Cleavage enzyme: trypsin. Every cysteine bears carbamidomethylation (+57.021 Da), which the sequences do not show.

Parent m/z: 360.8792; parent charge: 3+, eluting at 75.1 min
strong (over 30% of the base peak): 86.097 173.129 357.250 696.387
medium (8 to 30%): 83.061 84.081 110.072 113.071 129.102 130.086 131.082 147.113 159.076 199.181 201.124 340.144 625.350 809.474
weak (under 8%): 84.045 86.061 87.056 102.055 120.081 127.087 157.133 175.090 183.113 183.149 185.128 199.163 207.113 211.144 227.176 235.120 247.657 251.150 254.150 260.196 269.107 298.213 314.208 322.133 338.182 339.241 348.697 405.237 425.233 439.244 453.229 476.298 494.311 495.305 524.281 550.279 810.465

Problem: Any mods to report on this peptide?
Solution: No, none to report.

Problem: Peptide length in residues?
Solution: The peptide is 10 residues long.

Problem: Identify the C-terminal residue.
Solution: Lysine (K).

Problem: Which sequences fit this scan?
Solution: ASLIAMHPIK (0.99)

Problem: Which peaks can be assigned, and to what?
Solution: 84.081 (Imm-K-NH3), 86.097 (Imm-L/I), 110.072 (Imm-H), 129.102 (y1-H2O), 130.086 (y1-NH3), 131.082 (a2), 147.113 (y1), 157.133 (int IA-CO), 159.076 (b2), 173.129 (int SL-CO), 183.113 (int SL-H2O), 183.149 (int PI-CO), 185.128 (int IA), 199.181 (int LI-CO), 201.124 (int SL), 211.144 (int PI), 227.176 (int LI), 235.120 (int HP), 247.657 (y4^2), 254.150 (b3-H2O), 260.196 (y2), 269.107 (int MH), 298.213 (int LIA), 314.208 (int SLI), 339.241 (y3-H2O), 340.144 (int AMH), 348.697 (y6^2), 357.250 (y3), 405.237 (y7^2), 453.229 (int IAMH), 476.298 (y4-H2O), 494.311 (y4), 625.350 (y5), 696.387 (y6), 809.474 (y7)

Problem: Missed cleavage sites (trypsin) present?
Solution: The peptide contains none.